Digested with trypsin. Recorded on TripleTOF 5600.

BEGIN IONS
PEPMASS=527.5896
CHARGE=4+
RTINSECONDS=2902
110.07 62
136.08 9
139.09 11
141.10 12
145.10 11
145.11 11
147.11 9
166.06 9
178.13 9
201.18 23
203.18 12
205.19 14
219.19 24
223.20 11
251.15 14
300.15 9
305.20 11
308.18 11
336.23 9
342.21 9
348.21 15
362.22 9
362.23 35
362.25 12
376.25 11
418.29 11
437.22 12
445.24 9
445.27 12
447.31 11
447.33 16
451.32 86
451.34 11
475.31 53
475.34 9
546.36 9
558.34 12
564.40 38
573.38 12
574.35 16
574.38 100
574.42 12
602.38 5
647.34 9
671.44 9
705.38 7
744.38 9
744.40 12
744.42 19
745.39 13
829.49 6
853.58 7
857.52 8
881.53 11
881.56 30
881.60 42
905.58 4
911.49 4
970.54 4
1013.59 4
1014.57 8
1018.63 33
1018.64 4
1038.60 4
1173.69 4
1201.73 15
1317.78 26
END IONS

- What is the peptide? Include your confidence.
  (itraq8)-GLVPPIHLADILIK(itraq8)
Certainty: very high
Alternatives: nothing close

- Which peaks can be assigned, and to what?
  110.07 imm(H) | 251.15 int IH | 300.15 int LAD | 362.23 b(1) | 447.33 a(2) | 451.32 y(1) | 475.31 b(2) | 558.34 int PPIHL | 564.40 y(2) | 574.38 b(3) | 671.44 b(4) | 853.58 a(6) | 881.56 b(6) | 905.58 y(5) | 1018.64 b(7) | 1317.78 b(10)